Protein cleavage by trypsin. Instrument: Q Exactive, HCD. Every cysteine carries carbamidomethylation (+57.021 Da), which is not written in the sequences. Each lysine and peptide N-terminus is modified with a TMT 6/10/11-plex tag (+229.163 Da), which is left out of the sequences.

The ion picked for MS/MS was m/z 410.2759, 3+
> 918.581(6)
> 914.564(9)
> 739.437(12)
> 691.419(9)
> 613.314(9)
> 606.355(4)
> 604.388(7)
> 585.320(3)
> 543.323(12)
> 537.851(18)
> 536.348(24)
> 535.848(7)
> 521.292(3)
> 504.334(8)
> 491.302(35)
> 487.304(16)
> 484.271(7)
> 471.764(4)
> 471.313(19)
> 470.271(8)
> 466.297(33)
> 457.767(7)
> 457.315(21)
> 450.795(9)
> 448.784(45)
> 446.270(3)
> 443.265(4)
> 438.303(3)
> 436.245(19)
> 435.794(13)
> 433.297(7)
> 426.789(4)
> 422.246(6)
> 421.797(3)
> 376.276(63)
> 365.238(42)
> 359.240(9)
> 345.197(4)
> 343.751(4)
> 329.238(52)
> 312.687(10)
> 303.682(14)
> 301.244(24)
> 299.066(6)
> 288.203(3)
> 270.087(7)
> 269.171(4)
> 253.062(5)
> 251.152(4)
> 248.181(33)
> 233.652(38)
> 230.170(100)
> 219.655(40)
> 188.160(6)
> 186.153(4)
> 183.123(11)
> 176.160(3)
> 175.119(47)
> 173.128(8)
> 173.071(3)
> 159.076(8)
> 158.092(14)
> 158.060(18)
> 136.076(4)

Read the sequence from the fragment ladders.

Precursor (3+) at m/z 410.2759: neutral mass 1227.806 Da.

y ions, from the C-terminus, starting at water plus a proton (19.018):
y1 175.119: +156.101 = R
y2 288.203: +113.084 = L/I
y3 359.240: +71.037 = A
y4 446.270: +87.030 = S
y5 543.323: +97.053 = P
Remainder from the last y ion to MH+: 685.49 = a gap that could be K(+229.16) + V, after taking off the terminal +229.16

So far the sequence reads <685.49>PSALR, with masses in place of the unread parts. Leu and Ile weigh the same, so both are written L.

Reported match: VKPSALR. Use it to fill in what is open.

[+229.1629]-VK[+229.1629] accounts for the 685.49 gap (calc. 685.489).
The whole peptide comes to 1227.807 Da, against 1227.806 measured.

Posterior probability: 99%
Interpreted peaks: 230.17 is tag ion; 329.24 is b1; 175.12 is y1; 301.24 is a1; 471.31 is b5++; 158.09 is y1-NH3; 435.79 is b4++; 543.32 is y5; 359.24 is y3; 450.80 is y6++; 343.75 is b2++; 426.79 is b4-H2O++; 446.27 is y4; 288.20 is y2